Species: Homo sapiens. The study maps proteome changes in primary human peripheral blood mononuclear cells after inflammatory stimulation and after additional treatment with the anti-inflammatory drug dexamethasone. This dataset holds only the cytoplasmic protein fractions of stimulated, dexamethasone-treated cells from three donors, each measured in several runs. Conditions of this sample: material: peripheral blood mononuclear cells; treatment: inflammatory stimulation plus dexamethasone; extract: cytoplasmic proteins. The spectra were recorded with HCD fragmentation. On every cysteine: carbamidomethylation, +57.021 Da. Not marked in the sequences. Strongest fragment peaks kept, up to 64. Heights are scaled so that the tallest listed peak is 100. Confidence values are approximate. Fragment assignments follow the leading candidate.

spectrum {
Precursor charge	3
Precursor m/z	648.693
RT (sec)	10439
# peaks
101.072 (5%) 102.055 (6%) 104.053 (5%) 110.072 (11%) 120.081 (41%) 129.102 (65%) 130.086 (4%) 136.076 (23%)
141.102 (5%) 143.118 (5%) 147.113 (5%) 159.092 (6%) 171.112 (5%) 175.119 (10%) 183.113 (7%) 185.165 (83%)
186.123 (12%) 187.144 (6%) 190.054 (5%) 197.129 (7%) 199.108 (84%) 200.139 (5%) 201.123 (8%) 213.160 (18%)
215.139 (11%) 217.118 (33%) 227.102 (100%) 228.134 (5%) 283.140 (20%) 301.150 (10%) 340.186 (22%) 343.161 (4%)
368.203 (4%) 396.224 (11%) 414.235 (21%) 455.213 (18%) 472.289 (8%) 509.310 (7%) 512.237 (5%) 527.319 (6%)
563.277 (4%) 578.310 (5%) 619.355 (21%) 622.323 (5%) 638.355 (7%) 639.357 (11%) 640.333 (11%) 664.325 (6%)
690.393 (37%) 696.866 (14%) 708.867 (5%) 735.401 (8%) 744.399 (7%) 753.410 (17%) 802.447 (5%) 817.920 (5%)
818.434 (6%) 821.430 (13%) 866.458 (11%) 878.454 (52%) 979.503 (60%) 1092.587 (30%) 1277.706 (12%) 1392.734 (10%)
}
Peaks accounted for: 102.055 is y1-H2O; 104.053 is imm(M); 120.081 is imm(F); 185.165 is a2; 186.123 is internal-GK; 187.144 is internal-LT-CO; 197.129 is internal-VP; 199.108 is y2-H2O; 213.160 is b2; 215.139 is internal-LT; 217.118 is y2; 227.102 is internal-PE; 228.134 is y4-NH3^2; 301.150 is internal-N[Deamidated]GK; 340.186 is internal-IPE; 414.235 is internal-LN[Deamidated]GK; 455.213 is internal-PELN[Deamidated]; 472.289 is y4; 512.237 is internal-PELN[Deamidated]G; 619.355 is y5; 639.357 is y12^2; 640.333 is internal-PELN[Deamidated]GK; 690.393 is y6; 696.866 is y13^2; 744.399 is y14-H2O^2; 753.410 is y14^2; 821.430 is y7; 866.458 is y16^2; 878.454 is y8; 979.503 is y9; 1092.587 is y10; 1277.706 is y12; 1392.734 is y13
Sequences that fit:
1. VIPELN[Deamidated]GKLTGMAFRVPT, probability 99%
Modifications: deamidation on N6
Source protein: Glyceraldehyde-3-phosphate dehydrogenase (GAPDH, P04406)
Protein positions: 220-237
Measured neutral mass: 1943.057 Da
Stretches of unproven order: V1-I2, P3-E4, G7-K8, R15-V16, P17-T18